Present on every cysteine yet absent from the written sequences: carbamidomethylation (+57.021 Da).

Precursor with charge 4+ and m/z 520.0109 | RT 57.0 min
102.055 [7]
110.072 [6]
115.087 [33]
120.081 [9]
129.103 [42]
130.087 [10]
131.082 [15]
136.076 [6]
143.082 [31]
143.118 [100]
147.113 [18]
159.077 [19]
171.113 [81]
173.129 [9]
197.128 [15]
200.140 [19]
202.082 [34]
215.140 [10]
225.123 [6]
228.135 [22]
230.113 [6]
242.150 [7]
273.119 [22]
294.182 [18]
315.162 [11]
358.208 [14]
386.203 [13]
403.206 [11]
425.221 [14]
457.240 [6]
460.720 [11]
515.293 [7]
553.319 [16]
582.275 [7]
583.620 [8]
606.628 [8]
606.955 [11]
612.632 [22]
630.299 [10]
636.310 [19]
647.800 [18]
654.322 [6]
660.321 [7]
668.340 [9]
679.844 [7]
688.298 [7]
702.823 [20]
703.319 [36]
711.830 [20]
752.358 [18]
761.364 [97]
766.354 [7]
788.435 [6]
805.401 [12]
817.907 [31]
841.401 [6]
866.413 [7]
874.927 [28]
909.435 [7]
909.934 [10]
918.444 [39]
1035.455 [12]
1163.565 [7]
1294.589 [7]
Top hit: VAASNIVQMKDDHDKMFK
How sure: 99%
PTMs: none
Matched intensity: 85%
Backbone bonds with an ion: 16 of 17
From protein: Proteasome subunit beta type-2 (Psmb2, Q9R1P3)
Protein positions: 20-37
Species: Mus musculus
Precursor neutral mass: 2076.014 Da
Order taken from the database: V1-A2
Interpreted peaks: y1 (147.11), y2 (294.18), y3 (425.22), y4 (553.32), y5 (668.34), y6 (805.40), y6++ (403.21), y7++ (460.72), y8 (1035.46), y9++ (582.28), y10 (1294.59), y10++ (647.80), y11++ (711.83), y12++ (761.36), y13++ (817.91), y14++ (874.93), y14+++ (583.62), y15++ (918.44), y15+++ (612.63), y16+++ (636.31), b2 (171.11), b3 (242.15), y1-H2O (129.10), y1-NH3 (130.09), y11-H2O++ (702.82), y11-NH3++ (703.32), y12-H2O++ (752.36), y14-NH3++ (866.41), y15-H2O++ (909.44), y15-NH3++ (909.93), a2 (143.12), internal AA-CO (115.09), internal AS-CO (131.08), internal AA (143.08), internal AS (159.08), internal NI-CO (200.14), internal SN (202.08), internal NI (228.14), internal AAS (230.11), internal ASN (273.12), internal ASNI (386.20), imm. H (110.07), imm. F (120.08)

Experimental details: Species sampled: Mus musculus. Conditions of this sample: genotype: wild type; health: healthy. The digesting enzyme was trypsin. Tandem mass spectra were obtained on Q Exactive HF-X by means of HCD fragmentation.